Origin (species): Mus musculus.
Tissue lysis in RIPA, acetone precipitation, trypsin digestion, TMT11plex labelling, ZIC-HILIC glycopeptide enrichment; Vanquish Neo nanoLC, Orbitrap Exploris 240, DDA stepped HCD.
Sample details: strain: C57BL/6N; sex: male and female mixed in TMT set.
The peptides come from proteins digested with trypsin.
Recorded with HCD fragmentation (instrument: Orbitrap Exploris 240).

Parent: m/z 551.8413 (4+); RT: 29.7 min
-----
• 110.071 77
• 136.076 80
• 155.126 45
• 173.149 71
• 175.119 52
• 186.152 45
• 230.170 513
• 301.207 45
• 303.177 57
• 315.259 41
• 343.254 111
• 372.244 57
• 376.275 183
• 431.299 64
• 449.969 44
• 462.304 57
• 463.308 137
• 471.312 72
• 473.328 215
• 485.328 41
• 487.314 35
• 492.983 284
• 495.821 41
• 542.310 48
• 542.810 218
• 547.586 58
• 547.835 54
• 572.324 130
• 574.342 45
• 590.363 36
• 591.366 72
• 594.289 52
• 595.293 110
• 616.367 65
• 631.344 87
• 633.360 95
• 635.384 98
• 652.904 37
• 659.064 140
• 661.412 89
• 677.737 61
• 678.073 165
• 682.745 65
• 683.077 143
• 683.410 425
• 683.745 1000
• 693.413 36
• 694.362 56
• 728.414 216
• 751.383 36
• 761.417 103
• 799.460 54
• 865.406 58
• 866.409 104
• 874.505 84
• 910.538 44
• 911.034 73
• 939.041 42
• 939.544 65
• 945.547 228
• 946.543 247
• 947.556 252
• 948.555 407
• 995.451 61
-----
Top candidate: [TMT6plex]-AALQDEK[TMT6plex]EQK[TMT6plex]K[TMT6plex]
Estimated probability: 0.90
Calculated mass: 2203.3348 Da | Precursor error: +0.6 ppm | Precursor neutral mass: 2203.336 Da
Fragment matches:
230.170 → intact tag
301.207 → b1
372.244 → b2
376.275 → y1
431.299 → y3 2+
449.969 → y5 3+
485.328 → b3
492.983 → y6 3+
495.821 → y4 2+
547.586 → parent-NH3 4+
547.835 → parent-NH3 4+ 13C
635.384 → y10 3+
728.414 → b5